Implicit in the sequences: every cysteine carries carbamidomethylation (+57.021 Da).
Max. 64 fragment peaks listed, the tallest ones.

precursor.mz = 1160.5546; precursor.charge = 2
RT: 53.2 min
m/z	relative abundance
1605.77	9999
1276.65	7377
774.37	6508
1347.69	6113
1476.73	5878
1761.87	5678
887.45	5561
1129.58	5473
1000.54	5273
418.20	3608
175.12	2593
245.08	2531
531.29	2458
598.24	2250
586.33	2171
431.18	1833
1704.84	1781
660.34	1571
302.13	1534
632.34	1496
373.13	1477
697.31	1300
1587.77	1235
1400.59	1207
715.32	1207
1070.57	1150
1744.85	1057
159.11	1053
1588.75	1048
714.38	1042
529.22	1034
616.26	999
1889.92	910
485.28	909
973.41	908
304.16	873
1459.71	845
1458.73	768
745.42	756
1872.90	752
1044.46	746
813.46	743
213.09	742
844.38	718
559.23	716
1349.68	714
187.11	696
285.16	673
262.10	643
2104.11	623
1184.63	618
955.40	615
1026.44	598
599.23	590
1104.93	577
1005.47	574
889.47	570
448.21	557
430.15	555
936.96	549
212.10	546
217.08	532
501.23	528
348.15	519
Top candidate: SVDEQGVEEAFELLNEINER, confident
Modified residues: none; Chemical formula: C98H154N26O39; Share of listed intensity explained: 83%; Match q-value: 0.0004; Neutral mass: 2319.095 Da
Peak assignments:
159.11  a2
175.12  y1
187.11  b2
217.08  DE-28 internal
245.08  DE internal
285.16  QGV internal
302.13  b3
304.16  y2
348.15  EAF internal
373.13  DEQ internal
418.20  y3
430.15  DEQG internal
431.18  b4
531.29  y4
559.23  b5
598.24  b6-18
599.23  b6-17
616.26  b6
660.34  y5
697.31  b7-18
715.32  b7
774.37  y6
887.45  y7
936.96  y16-17^2+
955.40  b9-18
973.41  b9
1000.54  y8
1026.44  b10-18
1129.58  y9
1276.65  y10
1347.69  y11
1458.73  y12-18
1459.71  y12-17
1476.73  y12
1587.77  y13-18
1588.75  y13-17
1605.77  y13
1704.84  y14
1761.87  y15
1872.90  y16-17
1889.92  y16

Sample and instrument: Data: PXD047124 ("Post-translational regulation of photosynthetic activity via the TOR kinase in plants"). Sample source (organism): Nicotiana benthamiana. The enzyme used for digestion was trypsin. Which instrument and fragmentation? Q Exactive and HCD.